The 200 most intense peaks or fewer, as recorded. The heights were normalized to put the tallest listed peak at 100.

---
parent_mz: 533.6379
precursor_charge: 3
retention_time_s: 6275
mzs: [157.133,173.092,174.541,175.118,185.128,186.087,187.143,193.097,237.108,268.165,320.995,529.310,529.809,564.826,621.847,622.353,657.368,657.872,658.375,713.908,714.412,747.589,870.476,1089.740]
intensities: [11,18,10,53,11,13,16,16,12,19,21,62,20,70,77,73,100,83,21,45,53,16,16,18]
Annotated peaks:
mz,ion
157.133,int. LA-CO
173.092,b2
175.118,y1
185.128,int. LA
186.087,int. AN
268.165,b3-H2O
529.310,y9(2+)
529.809,y9(2+)+i
564.826,y10(2+)
621.847,y11(2+)
622.353,y11(2+)+i
657.368,y12(2+)
657.872,y12(2+)+i
658.375,y12(2+)+2i
713.908,y13(2+)
714.412,y13(2+)+i
870.476,y7-NH3
Likeliest peptide: ATLANAGISQIRVER
Estimated confidence: 0.90
Alternatives: none close
Monoisotopic mass: 1597.8900 Da; Explained intensity: 87%; Measured neutral mass: 1597.892 Da; Order not fixed by the main ion series: A1-T2, G7-E14

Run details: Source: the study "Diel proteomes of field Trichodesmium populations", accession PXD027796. Recorded for this sample: organism: Trichodesmium; material: colonies of mixed morphology; setting: open ocean surface, subtropical Atlantic; extract: SDS protein extract, tryptic digest. Proteins were subjected to digestion with trypsin. Instrument | Q Exactive HF.